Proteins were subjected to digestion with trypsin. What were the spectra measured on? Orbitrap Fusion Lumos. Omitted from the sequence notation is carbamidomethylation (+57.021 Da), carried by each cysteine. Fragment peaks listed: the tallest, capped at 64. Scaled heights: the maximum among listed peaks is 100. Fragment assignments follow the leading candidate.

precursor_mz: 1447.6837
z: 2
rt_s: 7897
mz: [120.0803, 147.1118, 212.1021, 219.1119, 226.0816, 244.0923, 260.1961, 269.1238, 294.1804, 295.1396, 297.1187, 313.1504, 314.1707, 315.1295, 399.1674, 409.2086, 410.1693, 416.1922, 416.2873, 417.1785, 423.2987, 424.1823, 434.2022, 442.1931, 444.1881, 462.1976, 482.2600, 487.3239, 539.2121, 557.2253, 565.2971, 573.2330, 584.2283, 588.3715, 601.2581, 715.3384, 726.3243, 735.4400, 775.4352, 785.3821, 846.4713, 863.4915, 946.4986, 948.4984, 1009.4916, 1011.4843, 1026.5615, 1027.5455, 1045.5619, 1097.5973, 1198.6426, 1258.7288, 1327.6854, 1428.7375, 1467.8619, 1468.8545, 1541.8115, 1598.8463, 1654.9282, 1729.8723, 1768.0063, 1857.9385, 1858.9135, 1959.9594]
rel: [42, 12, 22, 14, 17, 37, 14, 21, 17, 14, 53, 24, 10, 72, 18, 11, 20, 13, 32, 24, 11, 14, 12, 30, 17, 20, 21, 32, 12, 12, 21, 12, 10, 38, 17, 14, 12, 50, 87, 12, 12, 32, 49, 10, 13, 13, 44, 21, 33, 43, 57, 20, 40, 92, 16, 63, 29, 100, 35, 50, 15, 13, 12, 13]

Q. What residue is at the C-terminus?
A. Lysine [K].

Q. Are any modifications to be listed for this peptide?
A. Negative.

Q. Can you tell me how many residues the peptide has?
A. Residue count: 26.

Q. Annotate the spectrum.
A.
147.1118 y1
260.1961 y2
416.2873 y4
487.3239 y5
588.3715 y6
735.4400 y7
863.4915 y8
1026.5615 y9
1097.5973 y10
1198.6426 y11
1327.6854 y12
1428.7375 y13
1541.8115 y14
1598.8463 y15
1729.8723 y16
1858.9135 y17
1959.9594 y18
244.0923 b2
315.1295 b3
462.1976 b4
846.4713 y8-NH3
226.0816 b2-H2O
297.1187 b3-H2O
444.1881 b4-H2O
434.2022 a4
212.1021 internal-PN
219.1119 internal-AF
295.1396 internal-PNT-H2O
313.1504 internal-PNT
410.1693 internal-FFD
442.1931 internal-PNTE
573.2330 internal-PNTEM
120.0803 immonium F

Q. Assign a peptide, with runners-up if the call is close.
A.
1. ENAFFDPNTEMGLTETAYQFTAGVLK | 99%

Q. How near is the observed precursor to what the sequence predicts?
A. That is an error of +1.7 ppm, since the calculated m/z is 1447.6813.

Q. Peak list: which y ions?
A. y1, y2, y4, y5, y6, y7, y8, y9, y10, y11, y12, y13, y14, y15, y16, y17 and y18.

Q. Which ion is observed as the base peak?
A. m/z 1598.8463, ion y15, the last 15 residues (GLTETAYQFTAGVLK), charge 1+.